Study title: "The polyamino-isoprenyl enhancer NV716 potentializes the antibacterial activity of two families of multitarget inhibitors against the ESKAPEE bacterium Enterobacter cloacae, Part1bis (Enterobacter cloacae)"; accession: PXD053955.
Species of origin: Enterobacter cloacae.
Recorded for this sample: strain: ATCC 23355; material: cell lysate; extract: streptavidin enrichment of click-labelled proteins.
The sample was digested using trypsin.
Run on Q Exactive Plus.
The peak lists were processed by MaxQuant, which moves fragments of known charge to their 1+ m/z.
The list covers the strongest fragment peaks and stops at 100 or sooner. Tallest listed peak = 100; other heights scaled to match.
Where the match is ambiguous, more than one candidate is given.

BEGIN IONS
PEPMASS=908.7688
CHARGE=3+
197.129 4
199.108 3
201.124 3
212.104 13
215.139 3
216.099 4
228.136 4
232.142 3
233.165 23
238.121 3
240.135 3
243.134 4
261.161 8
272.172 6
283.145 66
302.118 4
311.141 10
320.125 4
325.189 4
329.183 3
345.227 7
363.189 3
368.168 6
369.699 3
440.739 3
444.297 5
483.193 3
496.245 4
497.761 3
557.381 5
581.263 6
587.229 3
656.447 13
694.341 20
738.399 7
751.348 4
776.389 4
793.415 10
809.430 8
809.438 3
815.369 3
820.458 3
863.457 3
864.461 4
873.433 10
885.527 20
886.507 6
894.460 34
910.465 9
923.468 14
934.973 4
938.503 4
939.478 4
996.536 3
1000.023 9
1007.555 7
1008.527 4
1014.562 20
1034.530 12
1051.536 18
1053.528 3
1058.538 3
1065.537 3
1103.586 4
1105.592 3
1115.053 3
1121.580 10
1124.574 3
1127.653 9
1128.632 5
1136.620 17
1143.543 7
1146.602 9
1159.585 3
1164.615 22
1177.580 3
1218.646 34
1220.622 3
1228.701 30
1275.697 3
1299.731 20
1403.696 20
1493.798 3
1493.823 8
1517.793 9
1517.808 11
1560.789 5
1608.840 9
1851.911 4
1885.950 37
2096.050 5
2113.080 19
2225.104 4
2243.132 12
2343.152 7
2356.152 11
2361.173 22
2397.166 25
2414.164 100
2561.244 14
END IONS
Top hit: YFGDENINYDH[+57.0215]ATLEGGDVLVIGR [0.80]; else YFGDENINYD[+57.0215]HATLEGGDVLVIGR [0.10]
Explained peaks (top candidate): TL-H2O internal 197.129; TL internal 215.139; NI internal 228.136; y2 232.142; LE internal 243.134; a2 283.145; b2 311.141; FGD internal 320.125; y3 345.227; b3 368.168; y4 444.297; b4 483.193; y5 557.381; NYDH[+57.0215] internal 587.229; y6 656.447; y14-H2O++ 738.399; y9 885.527; y17-NH3++ 934.973; y18++ 1000.023; y10 1014.562; y20++ 1121.580; y11 1127.653; y12 1228.701; y13 1299.731; y14 1493.798; y15 1608.840; y17 1885.950; y19-NH3 2096.050; y19 2113.080; y20-NH3 2225.104; y22-NH3 2397.166; y22 2414.164; y23 2561.244